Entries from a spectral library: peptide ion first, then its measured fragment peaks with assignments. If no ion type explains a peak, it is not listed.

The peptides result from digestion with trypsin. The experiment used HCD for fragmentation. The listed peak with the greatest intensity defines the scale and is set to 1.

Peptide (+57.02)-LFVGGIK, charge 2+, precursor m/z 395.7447
72.081,"0.29" immonium V
84.081,"0.13" immonium K-NH3
86.097,"0.66" immonium L/I
120.081,"0.27" immonium F
129.102,"0.22" y1-H2O
130.086,"0.09" y1-NH3
143.118,"1.00" a1
147.113,"0.18" y1
214.118,"0.03" int(VGG)
219.149,"0.03" int(FV-CO)
228.134,"0.02" int(GGI)
242.186,"0.03" y2-H2O
247.144,"0.02" int(FV)
260.196,"0.03" y2
290.186,"0.10" a2
299.207,"0.05" y3-H2O
317.218,"0.03" y3
318.181,"0.03" b2
327.203,"0.02" int(VGGI)
361.187,"0.03" int(FVGG)
374.239,"0.13" y4
473.308,"0.17" y5
620.376,"0.20" y6
Estimated probability: 90%